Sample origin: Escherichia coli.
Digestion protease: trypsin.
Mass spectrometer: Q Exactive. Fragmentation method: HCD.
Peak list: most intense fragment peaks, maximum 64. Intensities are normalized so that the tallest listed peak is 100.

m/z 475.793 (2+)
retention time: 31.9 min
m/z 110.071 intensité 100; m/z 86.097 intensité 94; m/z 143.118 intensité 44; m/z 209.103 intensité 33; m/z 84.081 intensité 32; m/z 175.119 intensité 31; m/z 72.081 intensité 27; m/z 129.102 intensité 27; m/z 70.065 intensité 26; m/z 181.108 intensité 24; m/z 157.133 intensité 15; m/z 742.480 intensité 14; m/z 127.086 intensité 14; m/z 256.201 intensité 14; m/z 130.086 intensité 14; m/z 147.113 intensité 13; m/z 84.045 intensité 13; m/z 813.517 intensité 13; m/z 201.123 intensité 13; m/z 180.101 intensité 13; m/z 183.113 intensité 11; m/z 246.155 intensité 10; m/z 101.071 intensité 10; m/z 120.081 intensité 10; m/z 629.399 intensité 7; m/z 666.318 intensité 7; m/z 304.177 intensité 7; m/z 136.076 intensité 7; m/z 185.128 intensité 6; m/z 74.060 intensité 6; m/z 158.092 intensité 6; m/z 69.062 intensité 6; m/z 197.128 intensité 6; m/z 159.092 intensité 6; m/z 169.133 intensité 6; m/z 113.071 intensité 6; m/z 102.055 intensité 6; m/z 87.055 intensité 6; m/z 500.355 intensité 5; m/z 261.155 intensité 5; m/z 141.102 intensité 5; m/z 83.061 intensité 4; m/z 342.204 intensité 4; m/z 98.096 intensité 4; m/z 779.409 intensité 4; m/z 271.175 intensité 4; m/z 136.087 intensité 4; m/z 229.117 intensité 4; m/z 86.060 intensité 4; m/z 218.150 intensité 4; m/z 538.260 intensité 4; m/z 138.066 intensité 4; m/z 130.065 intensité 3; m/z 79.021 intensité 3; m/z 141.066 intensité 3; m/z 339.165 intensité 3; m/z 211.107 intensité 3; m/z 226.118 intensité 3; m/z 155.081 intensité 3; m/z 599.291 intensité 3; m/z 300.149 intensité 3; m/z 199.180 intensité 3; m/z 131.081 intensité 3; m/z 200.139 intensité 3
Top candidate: HAIEVLIR 99%
Bond coverage: 5 of 7 | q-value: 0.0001 | Organism: Escherichia coli | Measured neutral mass: 949.571 Da | Residues the ladder does not order: V5-I7
Identified fragments:
m/z 110.071 intensité 100 Imm-H; m/z 86.097 intensité 94 Imm-L/I; m/z 143.118 intensité 44 unknown; m/z 209.103 intensité 33 b2; m/z 84.081 intensité 32 unknown; m/z 175.119 intensité 31 y1; m/z 72.081 intensité 27 Imm-V; m/z 129.102 intensité 27 unknown; m/z 70.065 intensité 26 unknown; m/z 181.108 intensité 24 a2; m/z 157.133 intensité 15 int AI-CO; m/z 742.480 intensité 14 y6; m/z 127.086 intensité 14 unknown; m/z 256.201 intensité 14 unknown; m/z 130.086 intensité 14 unknown; m/z 147.113 intensité 13 unknown; m/z 84.045 intensité 13 Imm-E-H2O; m/z 813.517 intensité 13 y7; m/z 201.123 intensité 13 int EV-CO; m/z 180.101 intensité 13 unknown; m/z 183.113 intensité 11 unknown; m/z 246.155 intensité 10 unknown; m/z 101.071 intensité 10 unknown; m/z 120.081 intensité 10 unknown; m/z 629.399 intensité 7 y5; m/z 666.318 intensité 7 unknown; m/z 304.177 intensité 7 b3-H2O; m/z 136.076 intensité 7 unknown; m/z 185.128 intensité 6 int AI; m/z 74.060 intensité 6 unknown; m/z 158.092 intensité 6 y1-NH3; m/z 69.062 intensité 6 unknown; m/z 197.128 intensité 6 unknown; m/z 159.092 intensité 6 unknown; m/z 169.133 intensité 6 unknown; m/z 113.071 intensité 6 unknown; m/z 102.055 intensité 6 Imm-E; m/z 87.055 intensité 6 unknown; m/z 500.355 intensité 5 y4; m/z 261.155 intensité 5 unknown; m/z 141.102 intensité 5 unknown; m/z 83.061 intensité 4 unknown; m/z 342.204 intensité 4 int IEV; m/z 98.096 intensité 4 unknown; m/z 779.409 intensité 4 unknown; m/z 271.175 intensité 4 y2-NH3; m/z 136.087 intensité 4 unknown; m/z 229.117 intensité 4 int EV; m/z 86.060 intensité 4 unknown; m/z 218.150 intensité 4 unknown; m/z 538.260 intensité 4 unknown; m/z 138.066 intensité 4 unknown; m/z 130.065 intensité 3 unknown; m/z 79.021 intensité 3 unknown; m/z 141.066 intensité 3 unknown; m/z 339.165 intensité 3 unknown; m/z 211.107 intensité 3 int EV-H2O; m/z 226.118 intensité 3 b4++; m/z 155.081 intensité 3 unknown; m/z 599.291 intensité 3 unknown; m/z 300.149 intensité 3 unknown; m/z 199.180 intensité 3 unknown; m/z 131.081 intensité 3 unknown; m/z 200.139 intensité 3 unknown